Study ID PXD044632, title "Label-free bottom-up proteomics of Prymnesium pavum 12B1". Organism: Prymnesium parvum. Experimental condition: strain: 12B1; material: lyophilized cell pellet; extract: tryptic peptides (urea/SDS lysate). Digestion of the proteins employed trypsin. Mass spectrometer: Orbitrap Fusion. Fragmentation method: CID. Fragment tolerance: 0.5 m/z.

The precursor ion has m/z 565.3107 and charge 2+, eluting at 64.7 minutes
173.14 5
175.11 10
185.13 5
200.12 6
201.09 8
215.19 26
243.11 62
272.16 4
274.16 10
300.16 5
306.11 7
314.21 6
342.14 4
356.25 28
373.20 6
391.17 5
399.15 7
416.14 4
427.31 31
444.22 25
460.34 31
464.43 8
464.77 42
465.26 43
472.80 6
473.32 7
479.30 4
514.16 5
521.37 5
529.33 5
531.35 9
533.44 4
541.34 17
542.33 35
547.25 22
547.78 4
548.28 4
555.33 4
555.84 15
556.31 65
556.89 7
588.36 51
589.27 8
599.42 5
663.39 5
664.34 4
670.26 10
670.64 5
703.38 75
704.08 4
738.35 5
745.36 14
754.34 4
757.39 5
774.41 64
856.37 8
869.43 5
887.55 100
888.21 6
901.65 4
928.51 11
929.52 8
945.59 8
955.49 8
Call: LELADGASVVR
Conf.: confident, 99%
Molecular formula: C48H84N14O17
Precursor error: -6.2 ppm
Explained intensity: 66%
Protein match: Uncharacterized protein (AB1Y20_014157, A0AB34IFD0)
Species: Prymnesium parvum
Precursor neutral mass: 1128.607 Da
Peaks accounted for:
173.14 5 n/a
175.11 10 y1+
185.13 5 n/a
200.12 6 n/a
201.09 8 n/a
215.19 26 a2+
243.11 62 b2+
272.16 4 n/a
274.16 10 y2+
300.16 5 n/a
306.11 7 n/a
314.21 6 n/a
342.14 4 n/a
356.25 28 b3+
373.20 6 y3+
391.17 5 n/a
399.15 7 n/a
416.14 4 n/a
427.31 31 b4+
444.22 25 y9++
460.34 31 y4+
464.43 8 n/a
464.77 42 n/a
465.26 43 n/a
472.80 6 n/a
473.32 7 n/a
479.30 4 n/a
514.16 5 n/a
521.37 5 n/a
529.33 5 n/a
531.35 9 y5+
533.44 4 n/a
541.34 17 n/a
542.33 35 b5+
547.25 22 n/a
547.78 4 n/a
548.28 4 n/a
555.33 4 n/a
555.84 15 n/a
556.31 65 precursor-H2O++
556.89 7 n/a
588.36 51 y6+
589.27 8 y6+ iso1
599.42 5 b6+
663.39 5 n/a
664.34 4 n/a
670.26 10 b7+
670.64 5 n/a
703.38 75 y7+
704.08 4 n/a
738.35 5 n/a
745.36 14 n/a
754.34 4 n/a
757.39 5 n/a
774.41 64 y8+
856.37 8 b9+
869.43 5 y9-H2O+
887.55 100 y9+
888.21 6 n/a
901.65 4 n/a
928.51 11 n/a
929.52 8 n/a
945.59 8 n/a
955.49 8 b10+